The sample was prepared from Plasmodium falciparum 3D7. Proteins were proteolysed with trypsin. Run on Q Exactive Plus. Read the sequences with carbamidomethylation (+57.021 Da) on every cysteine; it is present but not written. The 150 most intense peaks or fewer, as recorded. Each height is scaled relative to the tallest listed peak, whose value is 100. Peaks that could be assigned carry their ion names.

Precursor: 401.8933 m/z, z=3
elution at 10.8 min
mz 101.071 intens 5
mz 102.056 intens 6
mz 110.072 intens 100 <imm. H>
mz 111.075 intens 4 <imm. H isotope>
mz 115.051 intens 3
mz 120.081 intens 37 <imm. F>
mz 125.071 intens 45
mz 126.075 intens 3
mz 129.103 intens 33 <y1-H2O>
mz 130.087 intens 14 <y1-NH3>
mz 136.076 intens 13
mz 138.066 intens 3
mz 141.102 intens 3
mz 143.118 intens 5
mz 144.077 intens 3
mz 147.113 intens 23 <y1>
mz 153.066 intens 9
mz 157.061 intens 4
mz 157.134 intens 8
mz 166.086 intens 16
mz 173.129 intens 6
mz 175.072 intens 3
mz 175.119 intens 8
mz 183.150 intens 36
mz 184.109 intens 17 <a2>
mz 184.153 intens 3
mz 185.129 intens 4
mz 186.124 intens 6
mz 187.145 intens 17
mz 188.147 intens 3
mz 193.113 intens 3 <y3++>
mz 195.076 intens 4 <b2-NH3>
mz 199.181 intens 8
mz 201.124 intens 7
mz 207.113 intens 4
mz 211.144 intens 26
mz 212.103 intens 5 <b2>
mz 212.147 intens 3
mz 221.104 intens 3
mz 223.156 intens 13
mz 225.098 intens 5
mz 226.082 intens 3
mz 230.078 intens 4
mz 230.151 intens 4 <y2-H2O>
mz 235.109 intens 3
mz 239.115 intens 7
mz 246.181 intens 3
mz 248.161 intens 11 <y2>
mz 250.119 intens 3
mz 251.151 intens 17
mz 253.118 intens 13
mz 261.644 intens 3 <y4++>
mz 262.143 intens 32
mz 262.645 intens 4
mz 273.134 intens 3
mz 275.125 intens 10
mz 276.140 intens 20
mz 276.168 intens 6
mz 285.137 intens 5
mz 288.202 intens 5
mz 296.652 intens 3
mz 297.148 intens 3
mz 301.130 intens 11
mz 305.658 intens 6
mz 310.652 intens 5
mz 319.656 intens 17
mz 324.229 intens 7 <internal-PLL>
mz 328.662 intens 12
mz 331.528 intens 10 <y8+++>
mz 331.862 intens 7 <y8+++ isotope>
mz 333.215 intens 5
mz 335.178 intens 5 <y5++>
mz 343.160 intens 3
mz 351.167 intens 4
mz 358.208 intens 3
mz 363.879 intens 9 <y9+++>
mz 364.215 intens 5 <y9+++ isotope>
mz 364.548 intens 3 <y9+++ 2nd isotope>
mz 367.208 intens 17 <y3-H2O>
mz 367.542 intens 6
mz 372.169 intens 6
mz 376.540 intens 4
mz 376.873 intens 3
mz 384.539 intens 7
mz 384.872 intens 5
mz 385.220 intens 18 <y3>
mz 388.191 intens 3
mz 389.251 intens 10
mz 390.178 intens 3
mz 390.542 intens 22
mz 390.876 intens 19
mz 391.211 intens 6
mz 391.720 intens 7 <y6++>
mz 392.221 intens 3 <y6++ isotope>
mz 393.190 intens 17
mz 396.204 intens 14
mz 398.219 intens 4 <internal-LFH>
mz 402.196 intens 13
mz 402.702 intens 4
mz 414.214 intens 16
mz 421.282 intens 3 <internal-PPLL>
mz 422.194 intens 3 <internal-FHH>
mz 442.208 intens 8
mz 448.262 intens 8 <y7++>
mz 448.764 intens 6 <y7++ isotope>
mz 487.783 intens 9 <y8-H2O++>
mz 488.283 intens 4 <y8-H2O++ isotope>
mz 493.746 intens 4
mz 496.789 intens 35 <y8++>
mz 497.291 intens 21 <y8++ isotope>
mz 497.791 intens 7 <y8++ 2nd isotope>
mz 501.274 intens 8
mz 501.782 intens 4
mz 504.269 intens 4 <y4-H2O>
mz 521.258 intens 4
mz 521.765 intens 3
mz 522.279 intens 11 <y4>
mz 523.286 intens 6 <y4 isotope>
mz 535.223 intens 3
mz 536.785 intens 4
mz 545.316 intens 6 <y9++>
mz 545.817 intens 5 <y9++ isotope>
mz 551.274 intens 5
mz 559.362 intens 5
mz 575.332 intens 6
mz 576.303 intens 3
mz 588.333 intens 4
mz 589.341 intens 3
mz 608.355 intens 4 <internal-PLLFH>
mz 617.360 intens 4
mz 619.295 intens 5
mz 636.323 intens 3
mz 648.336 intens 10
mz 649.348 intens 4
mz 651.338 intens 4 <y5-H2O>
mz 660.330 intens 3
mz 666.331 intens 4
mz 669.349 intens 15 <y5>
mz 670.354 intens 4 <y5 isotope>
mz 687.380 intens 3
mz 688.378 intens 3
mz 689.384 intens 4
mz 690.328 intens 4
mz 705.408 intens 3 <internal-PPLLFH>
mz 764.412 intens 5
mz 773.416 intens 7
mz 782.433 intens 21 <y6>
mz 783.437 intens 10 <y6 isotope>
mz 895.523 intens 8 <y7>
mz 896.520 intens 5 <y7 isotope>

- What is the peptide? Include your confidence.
  NPPLLFHHTK, secure, 99%